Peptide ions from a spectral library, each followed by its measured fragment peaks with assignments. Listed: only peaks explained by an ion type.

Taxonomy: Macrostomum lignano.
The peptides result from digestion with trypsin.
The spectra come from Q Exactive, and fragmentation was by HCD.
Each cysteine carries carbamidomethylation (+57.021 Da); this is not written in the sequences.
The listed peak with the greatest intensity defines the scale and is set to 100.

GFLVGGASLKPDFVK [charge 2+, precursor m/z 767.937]
120.0811 : 77.4 "imm F"
129.1025 : 47.8 "y1-18"
130.0865 : 25.4 "y1-17"
147.1129 : 26.7 "y1"
173.1288 : 10.3 "internal-SL-28"
177.1024 : 76.4 "a2"
185.1652 : 24.6 "internal-LV-28"
201.1236 : 9.0 "internal-SL"
205.0975 : 90.5 "b2"
213.0875 : 9.1 "internal-PD"
213.1598 : 10.6 "internal-LV"
233.1656 : 28.5 "internal-FL-28"
246.1812 : 7.9 "y2"
261.1589 : 7.1 "internal-FL"
318.1812 : 100.0 "b3"
360.1562 : 20.0 "internal-PDF"
393.2486 : 14.0 "y3"
459.2235 : 8.1 "internal-PDFV"
559.8138 : 18.6 "y11^2"
587.3174 : 12.4 "y5-18"
605.3299 : 71.7 "y5"
609.3481 : 10.2 "y12^2"
733.4210 : 11.7 "y6"
933.5421 : 8.0 "y8"
1061.5939 : 7.3 "y10"
1118.6210 : 34.3 "y11"
1217.6842 : 8.0 "y12"
Assignment confidence: confident

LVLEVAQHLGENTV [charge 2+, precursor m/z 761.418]
101.0717 : 4.9 "imm Q"
110.0718 : 16.7 "imm H"
118.0865 : 4.3 "y1"
185.1650 : 100.0 "a2"
201.1237 : 12.1 "y2-18"
213.1601 : 84.6 "b2"
215.1394 : 17.9 "internal-LE-28"
216.0985 : 9.0 "internal-NT"
219.1344 : 11.0 "y2"
223.1553 : 3.9 "internal-HL-28"
229.1187 : 5.6 "internal-EV"
243.1340 : 39.2 "internal-LE"
251.1504 : 9.9 "internal-HL"
315.1659 : 5.4 "y3-18"
316.1497 : 4.1 "y3-17"
326.2439 : 15.0 "b3"
337.1618 : 10.2 "internal-AQH"
342.2018 : 17.7 "internal-VLE"
427.2911 : 4.5 "a4"
436.2294 : 4.5 "internal-VAQH"
450.2452 : 6.7 "internal-AQHL"
455.2867 : 11.6 "b4"
752.3571 : 3.8 "y7-17"
769.3853 : 12.0 "y7"
950.4699 : 4.1 "y9-18"
968.4821 : 6.8 "y9"
1067.5515 : 5.7 "y10"
1309.6742 : 4.9 "y12"
Assignment confidence: confident